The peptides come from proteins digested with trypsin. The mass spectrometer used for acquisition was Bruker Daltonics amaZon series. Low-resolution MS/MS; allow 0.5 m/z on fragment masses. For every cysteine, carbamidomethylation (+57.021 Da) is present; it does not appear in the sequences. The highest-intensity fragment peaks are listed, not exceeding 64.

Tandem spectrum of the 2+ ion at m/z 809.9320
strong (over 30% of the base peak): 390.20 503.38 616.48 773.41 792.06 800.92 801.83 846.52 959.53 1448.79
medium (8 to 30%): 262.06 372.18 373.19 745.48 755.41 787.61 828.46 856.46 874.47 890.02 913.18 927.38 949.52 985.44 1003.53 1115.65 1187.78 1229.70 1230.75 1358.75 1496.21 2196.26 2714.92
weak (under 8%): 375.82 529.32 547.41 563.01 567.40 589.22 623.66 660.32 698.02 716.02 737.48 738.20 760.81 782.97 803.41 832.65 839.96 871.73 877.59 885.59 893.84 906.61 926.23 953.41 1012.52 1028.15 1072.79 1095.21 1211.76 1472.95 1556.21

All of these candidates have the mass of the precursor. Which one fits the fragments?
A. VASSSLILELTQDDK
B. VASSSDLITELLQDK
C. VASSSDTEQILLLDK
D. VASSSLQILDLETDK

Candidate B.

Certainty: 99%
Annotation: 262.06 [y2] | 372.18 [y3-H2O] | 373.19 [y3-NH3] | 390.20 [y3] | 503.38 [y4] | 529.32 [b6-H2O] | 547.41 [b6] | 616.48 [y5] | 660.32 [b7] | 716.02 [y13-H2O^2+] | 745.48 [y6] | 755.41 [b8-H2O] | 773.41 [b8] | 800.92 [prec-H2O^2+] | 828.46 [y7-H2O] | 846.52 [y7] | 856.46 [b9-H2O] | 874.47 [b9] | 959.53 [y8] | 985.44 [b10-H2O] | 1003.53 [b10] | 1072.79 [y9] | 1187.78 [y10] | 1211.76 [b12-H2O] | 1229.70 [b12] | 1448.79 [y13] | 1472.95 [b14]